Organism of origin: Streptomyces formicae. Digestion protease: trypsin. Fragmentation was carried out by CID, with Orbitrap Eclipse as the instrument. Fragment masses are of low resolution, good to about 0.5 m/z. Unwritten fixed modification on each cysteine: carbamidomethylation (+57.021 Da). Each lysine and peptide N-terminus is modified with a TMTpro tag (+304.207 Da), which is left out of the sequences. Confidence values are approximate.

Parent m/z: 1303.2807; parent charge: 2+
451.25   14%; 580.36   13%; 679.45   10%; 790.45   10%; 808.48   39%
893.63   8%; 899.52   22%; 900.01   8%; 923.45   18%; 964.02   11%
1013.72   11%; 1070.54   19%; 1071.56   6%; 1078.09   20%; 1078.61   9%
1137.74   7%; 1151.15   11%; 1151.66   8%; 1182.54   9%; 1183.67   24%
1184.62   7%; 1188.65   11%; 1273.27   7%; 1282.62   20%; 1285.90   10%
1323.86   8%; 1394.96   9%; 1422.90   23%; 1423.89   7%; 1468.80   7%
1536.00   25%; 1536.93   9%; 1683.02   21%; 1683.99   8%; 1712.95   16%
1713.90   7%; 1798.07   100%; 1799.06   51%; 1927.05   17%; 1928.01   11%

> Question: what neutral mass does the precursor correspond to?
2604.547 Da, the result of (m/z minus 1.00728) times 2.

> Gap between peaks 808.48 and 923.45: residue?
The residue matching the gap of 114.97 is aspartate (D), residue mass 115.03.

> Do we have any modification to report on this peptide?
No, there is none to report.

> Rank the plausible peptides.
RKPFSVVLFDEVEK, 99%

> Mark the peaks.
451.25 y1, 580.36 y2, 679.45 y3, 790.45 y4-H2O, 808.48 y4, 893.63 b2, 899.52 b10^2, 923.45 y5, 964.02 b11^2, 1013.72 b12^2, 1070.54 y6, 1071.56 y6 13C, 1078.09 b13^2, 1137.74 b4, 1183.67 y7, 1184.62 y7 13C, 1282.62 y8, 1323.86 b6, 1422.90 b7, 1423.89 b7 13C, 1468.80 y10, 1536.00 b8, 1536.93 b8 13C, 1683.02 b9, 1683.99 b9 13C, 1712.95 y12, 1713.90 y12 13C, 1798.07 b10, 1799.06 b10 13C, 1927.05 b11, 1928.01 b11 13C

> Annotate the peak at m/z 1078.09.
m/z 1078.09 corresponds to b13^2, i.e. the first 13 residues (RKPFSVVLFDEVE), charge 2+.

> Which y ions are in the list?
y1, y2, y3, y4, y5, y6, y7, y8, y10 and y12.

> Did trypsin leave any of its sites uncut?
After R1; 1 in total.

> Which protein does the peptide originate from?
ATP-dependent Clp protease ATP-binding subunit (J4032_02715, A0ABY3WDC2), residues 613 to 626; the same sequence is also encoded elsewhere (other genes: 1).